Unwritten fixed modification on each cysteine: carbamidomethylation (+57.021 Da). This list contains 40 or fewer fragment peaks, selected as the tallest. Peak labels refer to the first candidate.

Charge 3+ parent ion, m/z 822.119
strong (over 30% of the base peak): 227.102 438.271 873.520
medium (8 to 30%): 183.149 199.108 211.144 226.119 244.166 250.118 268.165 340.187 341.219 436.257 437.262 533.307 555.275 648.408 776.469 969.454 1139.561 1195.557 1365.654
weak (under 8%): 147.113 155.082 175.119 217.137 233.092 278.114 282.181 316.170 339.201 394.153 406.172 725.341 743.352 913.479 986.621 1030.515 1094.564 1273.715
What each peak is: 873.520 is y9 | 438.271 is y4 | 227.102 is int PE | 341.219 is y3 | 340.187 is int PEL | 437.262 is y9^2 | 648.408 is y6 | 226.119 is int PGA | 1365.654 is b14 | 211.144 is int IP | 776.469 is y8 | 1139.561 is b12 | 199.108 is int PE-28 | 533.307 is int PGAPLP | 244.166 is y2 | 436.257 is int PGAPL | 268.165 is b3 | 183.149 is int IP-28 | 555.275 is int PLATGD | 339.201 is int LPGA | 147.113 is y1 | 282.181 is int PLA | 155.082 is int PG
Sequences that fit:
#1 GIPLATGDTSPEPELLPGAPLPPPK (confident, 99%)
Modifications: none; Monoisotopic mass: 2463.3261 Da; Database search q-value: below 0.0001; Protein: Eukaryotic translation initiation factor 3 subunit G (EIF3G, O75821); Organism: Homo sapiens; Observed mass: 2463.335 Da; Residues whose order the peaks leave open: G1-P3, L4-E12, P13-E14, G18-A19, P20-L21

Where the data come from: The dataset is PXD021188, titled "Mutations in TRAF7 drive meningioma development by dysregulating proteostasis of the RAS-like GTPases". Biological source: Homo sapiens. The sample: material: primary meningeal cells; extract: tryptic digest, total proteome. Digestion was done with trypsin. The instrument in this experiment was Q Exactive HF.